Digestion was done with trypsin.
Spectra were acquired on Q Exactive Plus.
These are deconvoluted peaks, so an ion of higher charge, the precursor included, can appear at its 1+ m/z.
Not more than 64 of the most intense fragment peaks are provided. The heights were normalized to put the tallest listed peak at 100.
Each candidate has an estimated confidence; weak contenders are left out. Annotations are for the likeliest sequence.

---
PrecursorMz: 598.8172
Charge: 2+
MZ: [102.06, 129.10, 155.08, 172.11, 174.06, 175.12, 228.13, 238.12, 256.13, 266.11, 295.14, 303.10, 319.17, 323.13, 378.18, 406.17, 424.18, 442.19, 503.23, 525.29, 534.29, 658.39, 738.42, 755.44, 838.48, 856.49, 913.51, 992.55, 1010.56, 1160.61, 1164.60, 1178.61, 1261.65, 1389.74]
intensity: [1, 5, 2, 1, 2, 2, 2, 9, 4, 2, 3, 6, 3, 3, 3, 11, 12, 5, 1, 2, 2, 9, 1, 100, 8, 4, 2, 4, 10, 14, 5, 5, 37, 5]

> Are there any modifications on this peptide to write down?
None.

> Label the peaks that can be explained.
102.06	a1+
155.08	GP internal
175.12	y1+
256.13	a3+
266.11	b3-H2O+
323.13	b4-H2O+
424.18	b5-H2O+
442.19	b5+
525.29	y11-H2O++
658.39	y6+
738.42	y7-NH3+
755.44	y7+
838.48	y8-H2O+
856.49	y8+
913.51	y9+
992.55	y10-H2O+
1010.56	y10+

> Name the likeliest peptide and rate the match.
EGPGTPPTTLAR - 0.99

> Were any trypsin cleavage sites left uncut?
None were missed.

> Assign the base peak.
You are looking at y7+ at m/z 755.44, which corresponds to the last 7 residues (PPTTLAR), charge 1+.

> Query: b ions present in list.
b5.